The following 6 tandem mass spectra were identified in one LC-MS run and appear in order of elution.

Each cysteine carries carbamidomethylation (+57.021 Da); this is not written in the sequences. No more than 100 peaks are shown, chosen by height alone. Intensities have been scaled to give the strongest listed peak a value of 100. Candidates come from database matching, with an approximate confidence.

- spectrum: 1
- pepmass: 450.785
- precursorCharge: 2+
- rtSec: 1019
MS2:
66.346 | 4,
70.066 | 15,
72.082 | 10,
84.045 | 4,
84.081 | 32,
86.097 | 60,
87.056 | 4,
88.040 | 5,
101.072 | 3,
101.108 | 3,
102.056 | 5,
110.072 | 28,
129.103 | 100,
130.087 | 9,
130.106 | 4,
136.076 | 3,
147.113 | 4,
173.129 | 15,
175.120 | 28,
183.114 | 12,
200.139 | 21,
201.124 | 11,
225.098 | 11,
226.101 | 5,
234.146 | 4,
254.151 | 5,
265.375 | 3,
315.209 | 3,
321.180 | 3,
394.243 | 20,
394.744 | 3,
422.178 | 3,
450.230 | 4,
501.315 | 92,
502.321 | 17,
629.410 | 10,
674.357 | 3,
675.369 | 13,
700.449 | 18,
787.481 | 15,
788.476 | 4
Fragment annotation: 70.066 imm(P), 84.081 imm(K-17), 86.097 imm(L/I), 101.108 imm(K), 173.129 a2, 175.120 y1, 183.114 b2-18, 200.139 internal AK, 201.124 b2, 254.151 b3-18, 315.209 y5^2, 394.243 y7^2, 394.744 y7^2 M+1, 501.315 y4, 502.321 y4 M+1, 629.410 y5, 700.449 y6, 787.481 y7
Leading candidate: ISAKPTKR
Confidence in the match: 99%
Chemical formula: C39H73N13O11
Neutral mass: 899.555 Da
Order not fixed by the main ion series: P5-K7

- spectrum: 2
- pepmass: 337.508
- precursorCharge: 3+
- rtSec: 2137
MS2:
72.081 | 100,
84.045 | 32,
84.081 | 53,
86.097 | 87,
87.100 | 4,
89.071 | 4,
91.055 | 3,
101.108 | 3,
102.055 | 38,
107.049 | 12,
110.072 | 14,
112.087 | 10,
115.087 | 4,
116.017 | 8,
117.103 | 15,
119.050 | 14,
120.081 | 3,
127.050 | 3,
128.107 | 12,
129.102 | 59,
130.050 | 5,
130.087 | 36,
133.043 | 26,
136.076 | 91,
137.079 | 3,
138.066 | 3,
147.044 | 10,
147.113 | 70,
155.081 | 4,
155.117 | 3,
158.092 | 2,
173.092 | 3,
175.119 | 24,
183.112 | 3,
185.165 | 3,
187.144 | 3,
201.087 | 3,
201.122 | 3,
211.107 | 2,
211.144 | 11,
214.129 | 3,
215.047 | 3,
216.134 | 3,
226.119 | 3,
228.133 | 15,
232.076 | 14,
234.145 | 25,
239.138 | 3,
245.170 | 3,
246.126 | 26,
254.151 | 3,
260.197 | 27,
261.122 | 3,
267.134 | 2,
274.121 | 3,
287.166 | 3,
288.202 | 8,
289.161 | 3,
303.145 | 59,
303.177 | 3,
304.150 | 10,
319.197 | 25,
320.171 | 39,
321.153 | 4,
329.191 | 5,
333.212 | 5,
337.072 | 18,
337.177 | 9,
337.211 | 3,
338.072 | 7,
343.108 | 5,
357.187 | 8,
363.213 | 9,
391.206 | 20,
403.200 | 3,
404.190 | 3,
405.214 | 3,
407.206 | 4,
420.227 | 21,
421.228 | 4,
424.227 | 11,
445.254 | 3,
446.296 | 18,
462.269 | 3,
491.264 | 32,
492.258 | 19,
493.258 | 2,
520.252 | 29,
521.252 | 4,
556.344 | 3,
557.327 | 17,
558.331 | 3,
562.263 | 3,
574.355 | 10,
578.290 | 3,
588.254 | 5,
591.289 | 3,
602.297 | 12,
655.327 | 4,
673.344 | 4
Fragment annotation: 84.045 imm(E-18), 84.081 imm(K-17), 86.097 imm(L/I), 87.100 imm(L/I) M+1, 101.108 imm(K), 102.055 imm(E), 112.087 imm(R-17), 129.102 y1-18, 130.087 y1-17, 133.043 imm(C(cam)), 136.076 imm(Y), 137.079 imm(Y) M+1, 147.113 y1, 173.092 internal AE-28, 201.087 internal AE, 232.076 internal AC, 246.126 internal CI-28, 260.197 y2, 274.121 internal CI, 303.145 b2-17, 304.150 b2-17 M+1, 320.171 b2, 357.187 internal RAE, 363.213 a3, 391.206 b3, 403.200 y3-17, 420.227 y3, 421.228 y3 M+1, 424.227 y7^2, 491.264 y4, 492.258 a4, 493.258 a4 M+1, 520.252 b4, 521.252 b4 M+1, 591.289 b5, 602.297 y5-18
Leading candidate: YRAEACIK
Confidence in the match: 99%
Chemical formula: C43H71N13O13S
Neutral mass: 1009.502 Da
Order not fixed by the main ion series: none

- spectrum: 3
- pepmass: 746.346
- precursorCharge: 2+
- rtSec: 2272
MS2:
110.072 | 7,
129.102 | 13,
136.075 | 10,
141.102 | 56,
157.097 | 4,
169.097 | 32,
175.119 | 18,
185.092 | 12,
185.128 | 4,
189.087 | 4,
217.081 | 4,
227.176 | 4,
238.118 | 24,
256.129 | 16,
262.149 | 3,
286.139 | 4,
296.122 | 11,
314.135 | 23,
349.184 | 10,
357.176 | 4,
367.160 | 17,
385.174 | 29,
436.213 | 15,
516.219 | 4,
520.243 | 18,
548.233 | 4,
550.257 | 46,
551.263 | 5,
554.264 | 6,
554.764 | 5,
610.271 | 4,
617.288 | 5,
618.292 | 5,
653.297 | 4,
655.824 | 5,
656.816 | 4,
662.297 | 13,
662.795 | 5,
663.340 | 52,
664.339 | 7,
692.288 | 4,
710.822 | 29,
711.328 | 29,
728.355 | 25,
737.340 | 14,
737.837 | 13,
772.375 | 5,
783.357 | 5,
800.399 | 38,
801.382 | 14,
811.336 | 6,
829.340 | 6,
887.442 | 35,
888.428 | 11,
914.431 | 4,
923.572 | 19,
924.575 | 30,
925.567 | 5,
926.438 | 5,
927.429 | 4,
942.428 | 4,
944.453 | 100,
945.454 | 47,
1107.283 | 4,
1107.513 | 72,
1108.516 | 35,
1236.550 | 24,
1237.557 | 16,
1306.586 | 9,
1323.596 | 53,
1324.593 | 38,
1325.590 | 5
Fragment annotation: 110.072 imm(H), 136.075 imm(Y), 141.102 a2, 157.097 internal PS-28, 169.097 b2, 175.119 y1, 185.092 internal PS, 189.087 internal SE-28, 217.081 internal SE, 238.118 b3-18, 256.129 b3, 262.149 y2, 296.122 internal PSE-18, 314.135 internal PSE, 349.184 y3, 357.176 a4, 367.160 b4-18, 385.174 b4, 436.213 y4, 520.243 a5, 548.233 b5, 550.257 y5, 551.263 y5 M+1, 554.264 y10^2, 554.764 y10^2 M+1, 610.271 y11-17^2, 653.297 y12-18^2, 662.297 y12^2, 662.795 y12^2 M+1, 663.340 y6, 664.339 y6 M+1, 692.288 b7, 710.822 y13^2, 711.328 y13^2 M+1, 737.340 precursor-18^2, 737.837 precursor-18^2 M+1, 800.399 y7, 811.336 b8-18, 829.340 b8, 887.442 y8, 914.431 a9, 926.438 y9-18, 927.429 y9-17, 942.428 b9, 944.453 y9, 945.454 y9 M+1, 1107.513 y10, 1108.516 y10 M+1, 1236.550 y11, 1237.557 y11 M+1, 1323.596 y12, 1324.593 y12 M+1, 1325.590 y12 M+2
Leading candidate: APSEYGSHLNSSSR
Confidence in the match: 99%
Chemical formula: C61H94N20O24
Neutral mass: 1490.677 Da
Order not fixed by the main ion series: none

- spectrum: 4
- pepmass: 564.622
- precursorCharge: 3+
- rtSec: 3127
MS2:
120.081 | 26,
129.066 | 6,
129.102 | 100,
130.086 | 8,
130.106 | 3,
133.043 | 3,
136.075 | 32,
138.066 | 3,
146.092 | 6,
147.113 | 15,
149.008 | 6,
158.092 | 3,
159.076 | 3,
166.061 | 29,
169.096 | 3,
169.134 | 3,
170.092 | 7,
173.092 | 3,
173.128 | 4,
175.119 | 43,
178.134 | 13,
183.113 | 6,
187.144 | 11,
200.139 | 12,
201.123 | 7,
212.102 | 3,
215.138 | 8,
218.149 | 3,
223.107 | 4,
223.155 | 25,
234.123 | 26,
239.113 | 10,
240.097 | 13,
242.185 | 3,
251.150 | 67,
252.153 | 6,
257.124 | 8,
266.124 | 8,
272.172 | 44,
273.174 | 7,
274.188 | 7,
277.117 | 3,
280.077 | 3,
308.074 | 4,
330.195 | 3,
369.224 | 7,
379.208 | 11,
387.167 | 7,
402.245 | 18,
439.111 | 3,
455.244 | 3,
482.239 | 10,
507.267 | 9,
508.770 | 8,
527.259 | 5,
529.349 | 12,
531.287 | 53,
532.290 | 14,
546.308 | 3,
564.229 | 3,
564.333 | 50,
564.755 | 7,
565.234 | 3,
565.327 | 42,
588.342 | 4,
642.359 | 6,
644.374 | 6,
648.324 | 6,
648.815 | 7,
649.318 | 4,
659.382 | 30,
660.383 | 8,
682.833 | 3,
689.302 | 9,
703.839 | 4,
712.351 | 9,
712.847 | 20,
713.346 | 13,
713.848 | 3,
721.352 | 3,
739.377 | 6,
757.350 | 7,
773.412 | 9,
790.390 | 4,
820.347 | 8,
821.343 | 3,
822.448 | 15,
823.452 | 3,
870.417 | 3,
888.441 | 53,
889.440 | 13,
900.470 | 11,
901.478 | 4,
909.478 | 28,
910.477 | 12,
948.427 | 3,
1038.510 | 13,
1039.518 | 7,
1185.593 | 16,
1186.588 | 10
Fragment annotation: 120.081 imm(F), 136.075 imm(Y), 158.092 y1-17, 175.119 y1, 223.155 a2, 251.150 b2, 252.153 b2 M+1, 257.124 internal QQ, 266.124 internal HQ, 274.188 y2, 277.117 internal FE, 330.195 y5^2, 379.208 b3, 402.245 y3, 455.244 y7^2, 507.267 b4, 531.287 y4, 532.290 y4 M+1, 642.359 y5-17, 648.324 y10-18^2, 648.815 y10-17^2, 649.318 y10-17^2 M+1, 659.382 y5, 660.383 y5 M+1, 712.351 y11-18^2, 712.847 y11-17^2, 713.346 y11-17^2 M+1, 713.848 y11-17^2 M+2, 721.352 y11^2, 822.448 y6, 823.452 y6 M+1, 870.417 b7, 909.478 y7, 910.477 y7 M+1, 1038.510 y8, 1039.518 y8 M+1, 1185.593 y9, 1186.588 y9 M+1
Leading candidate: LHQQFESYKEQVR
Confidence in the match: 99%
Chemical formula: C75H114N22O23
Neutral mass: 1690.844 Da
Order not fixed by the main ion series: L1-H2

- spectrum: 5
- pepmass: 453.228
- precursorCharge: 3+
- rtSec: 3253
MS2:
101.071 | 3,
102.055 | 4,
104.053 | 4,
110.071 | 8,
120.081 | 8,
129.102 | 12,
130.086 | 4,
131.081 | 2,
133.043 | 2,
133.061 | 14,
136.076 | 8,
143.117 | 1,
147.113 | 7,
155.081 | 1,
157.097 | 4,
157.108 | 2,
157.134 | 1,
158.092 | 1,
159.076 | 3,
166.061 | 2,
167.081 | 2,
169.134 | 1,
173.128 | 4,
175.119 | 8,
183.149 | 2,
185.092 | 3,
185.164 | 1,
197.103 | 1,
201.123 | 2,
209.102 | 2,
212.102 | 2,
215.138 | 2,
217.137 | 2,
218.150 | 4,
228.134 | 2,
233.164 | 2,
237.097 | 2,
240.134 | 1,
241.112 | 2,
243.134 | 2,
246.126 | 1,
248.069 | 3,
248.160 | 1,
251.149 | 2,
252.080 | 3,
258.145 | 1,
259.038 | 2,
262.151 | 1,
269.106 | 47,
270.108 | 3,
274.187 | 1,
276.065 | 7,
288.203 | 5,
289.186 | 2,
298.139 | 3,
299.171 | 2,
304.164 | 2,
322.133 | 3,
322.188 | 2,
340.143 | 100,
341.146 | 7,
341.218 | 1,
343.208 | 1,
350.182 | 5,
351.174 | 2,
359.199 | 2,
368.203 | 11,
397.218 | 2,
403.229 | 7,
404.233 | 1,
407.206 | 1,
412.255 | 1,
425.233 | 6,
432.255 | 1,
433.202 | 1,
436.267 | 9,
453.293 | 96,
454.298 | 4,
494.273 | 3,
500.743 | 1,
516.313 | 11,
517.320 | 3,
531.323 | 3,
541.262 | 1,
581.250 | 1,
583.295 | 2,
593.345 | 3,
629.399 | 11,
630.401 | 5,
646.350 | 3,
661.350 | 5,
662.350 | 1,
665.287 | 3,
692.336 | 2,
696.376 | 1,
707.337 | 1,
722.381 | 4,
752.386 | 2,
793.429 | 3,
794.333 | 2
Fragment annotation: 101.071 imm(Q), 102.055 imm(E), 157.108 y1-18, 158.092 y1-17, 175.119 y1, 228.134 b2, 262.151 y2, 341.218 b3
Leading candidate: NLLQQESEGPSR
Confidence in the match: 90%
Chemical formula: C55H92N18O22
Neutral mass: 1356.662 Da
Order not fixed by the main ion series: N1-L2, Q4-P10
Another precursor seems to contribute: DCLINAAK/2 at m/z 452.73, with 147.113 y1, 218.150 y2, 276.065 b2, 289.186 y3, 403.229 y4, 516.313 y5, 629.399 y6

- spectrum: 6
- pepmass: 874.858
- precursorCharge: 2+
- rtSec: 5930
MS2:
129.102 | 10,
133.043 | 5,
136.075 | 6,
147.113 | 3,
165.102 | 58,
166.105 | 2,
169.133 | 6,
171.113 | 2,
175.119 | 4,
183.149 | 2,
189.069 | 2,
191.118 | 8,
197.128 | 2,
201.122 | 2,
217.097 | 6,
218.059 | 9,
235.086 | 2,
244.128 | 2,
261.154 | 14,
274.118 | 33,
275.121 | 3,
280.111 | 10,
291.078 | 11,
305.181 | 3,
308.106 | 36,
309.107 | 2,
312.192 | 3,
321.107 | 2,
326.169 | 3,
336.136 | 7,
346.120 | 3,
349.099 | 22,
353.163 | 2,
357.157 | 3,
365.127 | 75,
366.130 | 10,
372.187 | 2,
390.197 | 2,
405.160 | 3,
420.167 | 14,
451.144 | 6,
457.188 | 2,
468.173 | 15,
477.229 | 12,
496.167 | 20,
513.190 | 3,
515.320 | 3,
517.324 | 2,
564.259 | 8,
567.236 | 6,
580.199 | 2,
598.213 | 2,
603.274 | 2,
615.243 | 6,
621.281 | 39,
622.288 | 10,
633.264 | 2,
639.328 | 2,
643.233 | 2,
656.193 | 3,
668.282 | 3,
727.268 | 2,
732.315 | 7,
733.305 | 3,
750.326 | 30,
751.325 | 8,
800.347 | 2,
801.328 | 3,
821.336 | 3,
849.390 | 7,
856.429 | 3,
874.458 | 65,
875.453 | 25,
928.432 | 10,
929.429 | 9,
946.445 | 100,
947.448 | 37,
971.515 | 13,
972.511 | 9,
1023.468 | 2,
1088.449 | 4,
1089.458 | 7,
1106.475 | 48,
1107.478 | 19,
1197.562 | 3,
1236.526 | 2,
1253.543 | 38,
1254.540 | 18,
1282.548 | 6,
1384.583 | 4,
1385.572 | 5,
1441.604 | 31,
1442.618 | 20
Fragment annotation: 129.102 y1-18, 133.043 imm(C(cam)), 147.113 y1, 169.133 internal PV-28, 189.069 internal GM, 197.128 internal PV, 218.059 internal CG, 244.128 y2-17, 261.154 y2, 280.111 a2, 308.106 b2, 309.107 b2 M+1, 326.169 internal PVE, 336.136 internal GMF, 349.099 internal CGM, 357.157 internal CPV, 365.127 b3, 366.130 b3 M+1, 372.187 y3-18, 390.197 y3, 405.160 internal FCP, 468.173 a4, 477.229 y4, 496.167 b4, 564.259 y5, 603.274 y6-18, 615.243 a5, 621.281 y6, 622.288 y6 M+1, 643.233 b5, 732.315 y7-18, 750.326 y7, 751.325 y7 M+1, 801.328 y14^2, 849.390 y8, 928.432 y9-18, 929.429 y9-18 M+1, 946.445 y9, 947.448 y9 M+1, 1089.458 y10-17, 1106.475 y10, 1107.478 y10 M+1, 1236.526 y11-17, 1253.543 y11, 1254.540 y11 M+1, 1384.583 y12, 1441.604 y13, 1442.618 y13 M+1
Leading candidate: FCGMFCPVEGSSENK
Confidence in the match: 99%
Chemical formula: C73H109N19O25S3
Neutral mass: 1747.701 Da
Order not fixed by the main ion series: none

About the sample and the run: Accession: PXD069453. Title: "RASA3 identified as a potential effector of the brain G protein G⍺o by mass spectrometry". Sampled organism(s): Mus musculus. The sample: material: whole brain lysate immunoprecipitate; treatment: anti-Gαo IP, GDP; dose: 100 µM nucleotide; extract: gel plug in-gel tryptic digest. Protein cleavage by trypsin. MS used: Q Exactive Plus.